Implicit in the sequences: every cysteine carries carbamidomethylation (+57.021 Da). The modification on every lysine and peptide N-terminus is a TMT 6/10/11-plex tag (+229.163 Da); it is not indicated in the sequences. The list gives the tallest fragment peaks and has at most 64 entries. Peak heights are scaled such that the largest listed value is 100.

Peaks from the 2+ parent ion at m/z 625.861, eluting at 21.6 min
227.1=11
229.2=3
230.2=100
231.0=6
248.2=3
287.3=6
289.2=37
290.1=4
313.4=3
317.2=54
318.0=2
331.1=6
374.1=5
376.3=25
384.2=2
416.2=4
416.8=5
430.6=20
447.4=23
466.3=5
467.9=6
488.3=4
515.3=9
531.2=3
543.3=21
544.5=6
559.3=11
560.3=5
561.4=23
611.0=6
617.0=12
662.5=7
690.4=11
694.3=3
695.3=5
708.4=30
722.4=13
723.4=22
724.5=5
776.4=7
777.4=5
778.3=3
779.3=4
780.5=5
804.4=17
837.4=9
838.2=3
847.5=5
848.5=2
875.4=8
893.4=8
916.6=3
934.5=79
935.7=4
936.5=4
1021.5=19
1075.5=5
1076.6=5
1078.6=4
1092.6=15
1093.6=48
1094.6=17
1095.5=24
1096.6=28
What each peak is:
934.5: y6
317.2: b1
289.2: a1
708.4: y4
376.3: y1
447.4: y2
561.4: y3
543.3: b3
804.4: b5
617.0: p-H2O++
690.4: b4
515.3: a3
837.4: y5
875.4: b6
544.5: b3 M+1
467.9: y6++
847.5: a6
935.7: y6 M+1
916.6: y6-H2O
838.2: y5 M+1
Ranking: {"SPEFNAK": 0.99}
Mods: only the fixed ones; Molecular formula: C51[13C]8H93N11[15N]2O16; Intensity explained: 45%; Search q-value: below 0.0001; Order not fixed by the main ion series: none

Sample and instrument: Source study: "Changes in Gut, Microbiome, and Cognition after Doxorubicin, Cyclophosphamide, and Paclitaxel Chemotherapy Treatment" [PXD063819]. Source species: Mus musculus. Peptides were generated by digestion with trypsin. Instrument of acquisition: Orbitrap Eclipse. Expect fragment mass errors of up to 0.5 m/z.